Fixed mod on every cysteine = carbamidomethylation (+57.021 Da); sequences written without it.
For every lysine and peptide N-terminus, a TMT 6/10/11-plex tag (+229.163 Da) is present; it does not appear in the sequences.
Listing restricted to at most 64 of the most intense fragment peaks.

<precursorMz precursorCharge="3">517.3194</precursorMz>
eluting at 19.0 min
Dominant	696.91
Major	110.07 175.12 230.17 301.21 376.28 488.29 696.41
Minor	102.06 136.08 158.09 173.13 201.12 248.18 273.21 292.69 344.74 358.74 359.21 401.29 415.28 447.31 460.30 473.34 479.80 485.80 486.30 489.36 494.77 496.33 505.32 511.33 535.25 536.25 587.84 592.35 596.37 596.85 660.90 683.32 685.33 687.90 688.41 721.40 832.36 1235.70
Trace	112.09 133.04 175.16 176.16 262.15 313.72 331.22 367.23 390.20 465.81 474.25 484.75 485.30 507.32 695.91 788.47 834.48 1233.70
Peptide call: EKIESEK, about even, 60%; else EKLESEK, less likely, 35%
Annotation (first sequence): 376.28 is y1, 505.32 is y2, 592.35 is y3, 721.40 is y4, 834.48 is y5, 596.37 is y6(2+), 359.21 is b1, 358.74 is b2(2+), 415.28 is b3(2+), 479.80 is b4(2+), 587.84 is b6(2+), 488.29 is y2-NH3, 331.22 is a1, 102.06 is E immonium, 230.17 is cleaved tag

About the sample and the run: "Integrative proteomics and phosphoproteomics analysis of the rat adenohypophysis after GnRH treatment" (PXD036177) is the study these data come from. This one is from Rattus norvegicus. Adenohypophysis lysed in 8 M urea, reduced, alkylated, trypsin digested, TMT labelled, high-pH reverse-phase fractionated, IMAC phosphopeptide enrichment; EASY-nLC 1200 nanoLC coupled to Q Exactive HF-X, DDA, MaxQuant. Conditions of this sample: material: adenohypophysis; multiplexed conditions: negative control and GnRH (gonadorelin) treated. Protease: trypsin. Precursors were fragmented using HCD.